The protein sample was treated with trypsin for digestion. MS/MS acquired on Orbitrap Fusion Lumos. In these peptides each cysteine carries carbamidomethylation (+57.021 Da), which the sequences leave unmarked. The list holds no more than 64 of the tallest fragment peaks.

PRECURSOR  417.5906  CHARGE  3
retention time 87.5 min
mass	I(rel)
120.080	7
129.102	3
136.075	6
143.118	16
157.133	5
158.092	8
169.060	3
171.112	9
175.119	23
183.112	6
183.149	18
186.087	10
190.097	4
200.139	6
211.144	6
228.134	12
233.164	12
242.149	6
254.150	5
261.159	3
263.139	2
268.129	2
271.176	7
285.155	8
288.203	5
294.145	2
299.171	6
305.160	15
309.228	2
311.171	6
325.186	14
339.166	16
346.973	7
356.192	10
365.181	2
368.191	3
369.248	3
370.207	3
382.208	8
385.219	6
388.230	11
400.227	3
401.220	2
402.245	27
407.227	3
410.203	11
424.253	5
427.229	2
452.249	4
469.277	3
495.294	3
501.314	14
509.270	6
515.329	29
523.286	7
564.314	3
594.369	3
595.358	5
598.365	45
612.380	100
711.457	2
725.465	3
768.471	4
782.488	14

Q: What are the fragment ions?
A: [(175.119, "y1+ +R"), (288.203, "y2+ +L"), (402.245, "y3+ +N"), (515.329, "y4+ +I"), (612.380, "y5+ +P"), (725.465, "y6+ +L"), (782.488, "y7+ +G"), (171.112, "b2+ +AV"), (242.149, "b3+ +A"), (356.192, "b4+ +N"), (469.277, "b5+ +L"), (158.092, "y1-NH3+"), (271.176, "y2-NH3+"), (385.219, "y3-NH3+"), (595.358, "y5-NH3+"), (339.166, "b4-NH3+"), (452.249, "b5-NH3+"), (509.270, "b6-NH3+"), (143.118, "a2+"), (183.149, "int(LP-CO)"), (186.087, "int(AN)"), (200.139, "int(NL-CO)"), (211.144, "int(LP)"), (228.134, "int(NL)"), (285.155, "int(VAN)"), (299.171, "int(ANL)"), (325.186, "int(PIN)")]

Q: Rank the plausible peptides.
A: AVANLGLPINLR - 99%

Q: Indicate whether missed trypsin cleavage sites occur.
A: There are none.

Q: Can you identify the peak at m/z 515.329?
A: m/z 515.329 represents y4+, namely the last 4 residues (INLR), charge 1+.

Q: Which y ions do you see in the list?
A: y1, y2, y3, y4, y5, y6 and y7.